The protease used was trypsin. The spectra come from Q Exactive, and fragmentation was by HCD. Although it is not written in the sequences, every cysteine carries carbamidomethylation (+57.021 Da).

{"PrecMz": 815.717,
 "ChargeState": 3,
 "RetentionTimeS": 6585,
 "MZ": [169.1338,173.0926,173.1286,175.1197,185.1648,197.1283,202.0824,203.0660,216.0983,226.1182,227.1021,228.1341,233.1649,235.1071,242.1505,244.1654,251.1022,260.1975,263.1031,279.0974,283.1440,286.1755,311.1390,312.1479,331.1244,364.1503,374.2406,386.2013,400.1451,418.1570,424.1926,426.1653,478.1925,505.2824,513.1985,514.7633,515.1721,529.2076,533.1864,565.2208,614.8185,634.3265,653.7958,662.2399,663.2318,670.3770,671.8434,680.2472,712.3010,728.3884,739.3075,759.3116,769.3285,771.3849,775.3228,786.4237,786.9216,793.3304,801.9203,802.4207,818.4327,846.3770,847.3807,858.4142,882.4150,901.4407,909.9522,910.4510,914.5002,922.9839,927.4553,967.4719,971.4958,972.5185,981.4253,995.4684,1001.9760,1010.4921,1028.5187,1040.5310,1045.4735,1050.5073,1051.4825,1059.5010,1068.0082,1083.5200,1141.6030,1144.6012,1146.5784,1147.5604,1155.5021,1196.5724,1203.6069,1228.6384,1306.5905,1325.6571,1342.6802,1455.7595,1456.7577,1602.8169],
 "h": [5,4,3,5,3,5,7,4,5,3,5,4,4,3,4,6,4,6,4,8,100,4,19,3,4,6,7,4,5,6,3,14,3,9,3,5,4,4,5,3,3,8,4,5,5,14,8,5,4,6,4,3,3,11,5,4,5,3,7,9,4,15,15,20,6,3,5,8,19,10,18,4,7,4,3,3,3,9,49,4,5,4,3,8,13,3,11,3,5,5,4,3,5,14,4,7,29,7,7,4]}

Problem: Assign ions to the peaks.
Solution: y2 at 260.1975; y3 at 374.2406; y4 at 505.2824; y5 at 634.3265; y6 at 771.3849; y7 at 858.4142; y8 at 971.4958; y9 at 1028.5187; y9++ at 514.7633; y10 at 1141.6030; y11 at 1228.6384; y11++ at 614.8185; y12 at 1342.6802; y12++ at 671.8434; y13 at 1455.7595; y13++ at 728.3884; y14 at 1602.8169; y14++ at 801.9203; y16++ at 909.9522; y18++ at 1010.4921; y19++ at 1068.0082; b2 at 311.1390; b3 at 426.1653; b4 at 513.1985; y12-NH3 at 1325.6571; y16-NH3++ at 901.4407; y18-NH3++ at 1001.9760; y19-NH3++ at 1059.5010; a2 at 283.1440; int SN at 202.0824; int DS at 203.0660; int NT at 216.0983; int IN at 228.1341; int DF-CO at 235.1071; int YD-CO at 251.1022; int DF at 263.1031; int YD at 279.0974; int NTD at 331.1244; int TDF at 364.1503; int DSNT at 418.1570; int NTDF at 478.1925; y14++ iso1 at 802.4207; y16++ iso1 at 910.4510; y13 iso1 at 1456.7577

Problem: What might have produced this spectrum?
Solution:
#1 FYDSNTDFINSIGLSHEMNLK (0.99)